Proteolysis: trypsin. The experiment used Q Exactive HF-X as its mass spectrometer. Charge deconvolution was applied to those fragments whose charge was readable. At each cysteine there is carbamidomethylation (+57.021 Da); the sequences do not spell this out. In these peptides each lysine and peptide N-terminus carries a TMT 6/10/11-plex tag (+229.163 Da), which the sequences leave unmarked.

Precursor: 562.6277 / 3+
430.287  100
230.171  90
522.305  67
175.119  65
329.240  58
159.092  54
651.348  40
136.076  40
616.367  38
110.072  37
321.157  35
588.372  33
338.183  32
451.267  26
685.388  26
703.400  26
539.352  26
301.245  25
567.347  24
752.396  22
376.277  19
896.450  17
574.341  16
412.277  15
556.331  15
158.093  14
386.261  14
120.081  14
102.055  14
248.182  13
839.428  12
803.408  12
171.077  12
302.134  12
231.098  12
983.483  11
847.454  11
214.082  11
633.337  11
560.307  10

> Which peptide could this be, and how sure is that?
VTWSSGSTEAIYR
Conf.: 99%

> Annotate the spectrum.
- 175.119: y1
- 338.183: y2
- 451.267: y3
- 522.305: y4
- 651.348: y5
- 752.396: y6
- 839.428: y7
- 896.450: y8
- 983.483: y9
- 329.240: b1
- 430.287: b2
- 616.367: b3
- 703.400: b4
- 847.454: b6
- 158.093: y1-NH3
- 321.157: y2-NH3
- 633.337: y5-H2O
- 412.277: b2-H2O
- 685.388: b4-H2O
- 301.245: a1
- 588.372: a3
- 231.098: int TE
- 302.134: int TEA
- 102.055: immonium E
- 136.076: immonium Y
- 159.092: immonium W
- 230.171: cleaved tag

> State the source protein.
SH3 and PX domain-containing protein 2B (SH3PXD2B, A1X283), residues 31 to 43.

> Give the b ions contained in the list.
b1, b2, b3, b4 and b6.

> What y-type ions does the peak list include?
y1, y2, y3, y4, y5, y6, y7, y8 and y9.